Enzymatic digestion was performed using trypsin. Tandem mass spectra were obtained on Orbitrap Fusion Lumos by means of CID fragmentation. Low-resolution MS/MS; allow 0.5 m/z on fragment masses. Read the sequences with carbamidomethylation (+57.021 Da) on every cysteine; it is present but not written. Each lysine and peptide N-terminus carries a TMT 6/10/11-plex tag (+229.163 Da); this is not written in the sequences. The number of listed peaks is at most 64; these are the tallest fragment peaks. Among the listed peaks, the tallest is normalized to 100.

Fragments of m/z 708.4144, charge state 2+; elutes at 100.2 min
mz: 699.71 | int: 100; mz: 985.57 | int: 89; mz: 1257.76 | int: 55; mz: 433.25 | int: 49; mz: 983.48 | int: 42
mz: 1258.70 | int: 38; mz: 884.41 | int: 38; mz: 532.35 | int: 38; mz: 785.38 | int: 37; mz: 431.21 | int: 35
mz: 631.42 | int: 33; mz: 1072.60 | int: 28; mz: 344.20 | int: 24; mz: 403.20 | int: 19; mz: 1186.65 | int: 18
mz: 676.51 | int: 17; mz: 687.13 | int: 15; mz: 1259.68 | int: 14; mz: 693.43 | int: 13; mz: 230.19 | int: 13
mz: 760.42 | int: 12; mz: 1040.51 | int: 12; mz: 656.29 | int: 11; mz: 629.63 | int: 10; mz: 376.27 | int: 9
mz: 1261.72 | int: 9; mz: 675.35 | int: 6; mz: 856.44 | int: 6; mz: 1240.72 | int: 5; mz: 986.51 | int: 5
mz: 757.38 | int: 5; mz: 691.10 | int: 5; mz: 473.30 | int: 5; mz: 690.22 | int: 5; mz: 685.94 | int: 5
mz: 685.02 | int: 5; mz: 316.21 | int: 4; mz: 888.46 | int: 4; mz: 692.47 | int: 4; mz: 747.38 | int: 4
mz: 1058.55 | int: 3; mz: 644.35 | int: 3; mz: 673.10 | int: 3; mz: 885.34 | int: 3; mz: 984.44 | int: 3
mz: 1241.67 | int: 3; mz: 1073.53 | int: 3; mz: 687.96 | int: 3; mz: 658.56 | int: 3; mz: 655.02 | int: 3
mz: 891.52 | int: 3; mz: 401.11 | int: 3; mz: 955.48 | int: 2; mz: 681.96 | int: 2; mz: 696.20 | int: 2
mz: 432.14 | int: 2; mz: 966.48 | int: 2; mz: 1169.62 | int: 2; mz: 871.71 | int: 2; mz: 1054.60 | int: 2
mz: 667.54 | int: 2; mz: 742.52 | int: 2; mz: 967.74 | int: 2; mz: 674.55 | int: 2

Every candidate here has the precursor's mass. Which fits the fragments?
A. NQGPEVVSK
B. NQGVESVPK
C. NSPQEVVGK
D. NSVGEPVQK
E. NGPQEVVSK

C, which is NSPQEVVGK. Counting the matched b and y ions gives 4 for A, 6 for B, 16 for C, 6 for D and 5 for E.

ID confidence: near certain
Interpreted peaks:
parent-H2O++ 699.71
y7 985.57
y2 433.25
b7 983.48
b6 884.41
y3 532.35
b5 785.38
b2 431.21
y4 631.42
y8 1072.60
b1 344.20
a2 403.20
y5 760.42
b8 1040.51
b4 656.29
y1 376.27
a6 856.44
y7 iso1 986.51
a5 757.38
y6 888.46
b6 iso1 885.34
b7 iso1 984.44
y8 iso1 1073.53
a7 955.48
b2 iso1 432.14
b7-NH3 966.48
y8-H2O 1054.60
y5-H2O 742.52